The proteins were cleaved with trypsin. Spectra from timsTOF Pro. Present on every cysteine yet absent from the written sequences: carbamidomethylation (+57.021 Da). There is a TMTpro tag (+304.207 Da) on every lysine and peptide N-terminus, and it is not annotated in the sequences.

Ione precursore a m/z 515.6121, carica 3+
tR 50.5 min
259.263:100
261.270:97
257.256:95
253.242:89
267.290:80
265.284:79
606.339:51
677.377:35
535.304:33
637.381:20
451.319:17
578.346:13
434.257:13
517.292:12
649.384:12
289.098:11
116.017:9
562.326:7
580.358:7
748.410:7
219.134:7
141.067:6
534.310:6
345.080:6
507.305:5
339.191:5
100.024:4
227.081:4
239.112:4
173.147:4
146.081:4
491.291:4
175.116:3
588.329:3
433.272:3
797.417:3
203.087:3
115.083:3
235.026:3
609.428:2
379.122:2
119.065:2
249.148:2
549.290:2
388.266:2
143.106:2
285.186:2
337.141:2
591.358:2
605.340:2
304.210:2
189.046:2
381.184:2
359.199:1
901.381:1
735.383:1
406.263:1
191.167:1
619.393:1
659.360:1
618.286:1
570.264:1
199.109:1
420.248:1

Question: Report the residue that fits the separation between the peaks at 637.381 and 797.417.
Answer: The interval measures 160.036 and matches cysteine (C) with carbamidomethylation, residue mass 160.031.

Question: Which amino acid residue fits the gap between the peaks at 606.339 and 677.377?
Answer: The separation is 71.038, consistent with alanine (A) at residue mass 71.037.

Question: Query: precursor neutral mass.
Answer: M = (m/z − 1.00728) × 3 = 1543.814 Da.

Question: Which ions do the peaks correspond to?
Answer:
451.319 → y1+
580.358 → y2+
637.381 → y3+
797.417 → y4+
434.257 → b1+
535.304 → b2+
606.339 → b3+
677.377 → b4+
748.410 → b5+
517.292 → b2-H2O+
588.329 → b3-H2O+
659.360 → b4-H2O+
406.263 → a1+
507.305 → a2+
578.346 → a3+
649.384 → a4+
289.098 → internal ACG

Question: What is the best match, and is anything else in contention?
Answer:
* ETAAACGEK, probability 99%